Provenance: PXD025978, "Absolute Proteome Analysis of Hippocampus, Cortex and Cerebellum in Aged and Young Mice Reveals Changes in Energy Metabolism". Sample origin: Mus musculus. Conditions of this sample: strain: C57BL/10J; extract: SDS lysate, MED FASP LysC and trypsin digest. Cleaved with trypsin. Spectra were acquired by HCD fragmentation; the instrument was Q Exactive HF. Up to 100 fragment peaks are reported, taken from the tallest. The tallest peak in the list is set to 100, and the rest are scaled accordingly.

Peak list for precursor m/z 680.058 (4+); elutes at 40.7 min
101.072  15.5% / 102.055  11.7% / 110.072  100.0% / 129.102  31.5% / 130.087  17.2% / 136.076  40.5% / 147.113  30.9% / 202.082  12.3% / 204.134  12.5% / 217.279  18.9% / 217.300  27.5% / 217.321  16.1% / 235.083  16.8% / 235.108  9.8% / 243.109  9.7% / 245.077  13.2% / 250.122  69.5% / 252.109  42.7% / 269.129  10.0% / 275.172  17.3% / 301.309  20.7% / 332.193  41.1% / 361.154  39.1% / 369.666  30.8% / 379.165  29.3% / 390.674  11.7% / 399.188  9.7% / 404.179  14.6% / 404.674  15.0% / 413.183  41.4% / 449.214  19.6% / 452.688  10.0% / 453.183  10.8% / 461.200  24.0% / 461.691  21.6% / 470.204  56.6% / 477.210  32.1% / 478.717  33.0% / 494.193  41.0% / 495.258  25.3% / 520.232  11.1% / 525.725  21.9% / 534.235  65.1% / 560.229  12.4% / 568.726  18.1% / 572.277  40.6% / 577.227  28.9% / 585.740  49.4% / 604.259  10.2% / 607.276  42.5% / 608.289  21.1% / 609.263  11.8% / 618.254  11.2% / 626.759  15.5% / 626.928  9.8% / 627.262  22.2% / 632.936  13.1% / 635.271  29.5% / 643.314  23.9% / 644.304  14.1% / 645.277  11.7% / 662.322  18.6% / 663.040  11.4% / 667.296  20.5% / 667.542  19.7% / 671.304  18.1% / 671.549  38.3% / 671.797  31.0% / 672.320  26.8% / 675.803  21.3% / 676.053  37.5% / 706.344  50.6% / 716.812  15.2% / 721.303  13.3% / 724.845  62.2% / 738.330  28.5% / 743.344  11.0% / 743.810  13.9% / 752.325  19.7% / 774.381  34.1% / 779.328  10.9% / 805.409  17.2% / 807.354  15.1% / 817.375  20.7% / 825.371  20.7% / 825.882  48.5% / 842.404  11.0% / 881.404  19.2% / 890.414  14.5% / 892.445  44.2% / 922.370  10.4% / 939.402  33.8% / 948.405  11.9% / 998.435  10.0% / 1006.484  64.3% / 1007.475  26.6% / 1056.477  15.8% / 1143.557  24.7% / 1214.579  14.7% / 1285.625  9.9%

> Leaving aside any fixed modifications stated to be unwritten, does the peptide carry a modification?
No, nothing to report.

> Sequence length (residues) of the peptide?
The peptide has 24 residues.

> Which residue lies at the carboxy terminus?
Lysine, i.e. K.

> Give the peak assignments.
101.07 is Imm-Q; 102.06 is Imm-E; 110.07 is Imm-H; 129.10 is y1-18; 130.09 is y1-17; 136.08 is Imm-Y; 147.11 is y1; 202.08 is int(SN); 235.08 is b2-17; 235.11 is int(YA); 243.11 is int(NQ); 245.08 is int(DE); 250.12 is y2; 252.11 is b2; 269.13 is b4^2+; 361.15 is y3-18; 369.67 is b6^2+; 379.17 is y3; 404.18 is b7-18^2+; 404.67 is b7-17^2+; 413.18 is b7^2+; 461.20 is b8-18^2+; 461.69 is b8-17^2+; 470.20 is b8^2+; 494.19 is y4; 520.23 is b4-17; 525.73 is b9-17^2+; 534.24 is b9^2+; 572.28 is y10^2+; 577.23 is b10-17^2+; 585.74 is b10^2+; 607.28 is y5; 609.26 is b16^3+; 626.76 is b11-17^2+; 627.26 is b11-17^2+ iso1; 635.27 is b11^2+; 643.31 is y12^2+; 671.30 is b18^3+; 675.80 is parent-17^4+; 676.05 is parent-17^4+ iso1; 706.34 is y6; 716.81 is b12^2+; 721.30 is b6-17; 724.85 is y13^2+; 738.33 is b6; 743.81 is b13-17^2+; 752.33 is b13^2+; 774.38 is y14^2+; 779.33 is b14-17^2+; 805.41 is y7; 807.35 is b7-18; 817.38 is y15-17^2+; 825.37 is b7; 825.88 is y15^2+; 881.40 is y16-17^2+; 892.45 is y8; 922.37 is b8-17; 939.40 is b8; 948.41 is b17-17^2+; 1006.48 is y9; 1143.56 is y10; 1214.58 is y11; 1285.63 is y12

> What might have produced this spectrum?
NHRESNSNQCVYAAHNSVVIDECK (firm)

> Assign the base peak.
At m/z 110.072 the ion is Imm-H, which denotes the immonium ion of histidine.

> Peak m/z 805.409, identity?
What appears at m/z 805.409 is y7, namely the last 7 residues (VVIDECK), charge 1+.

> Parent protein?
Excitatory amino acid transporter 2 (Slc1a2, P43006), residues 526 to 549 (shared; other genes: 1).

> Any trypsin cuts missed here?
1, on the C-terminal side of R3.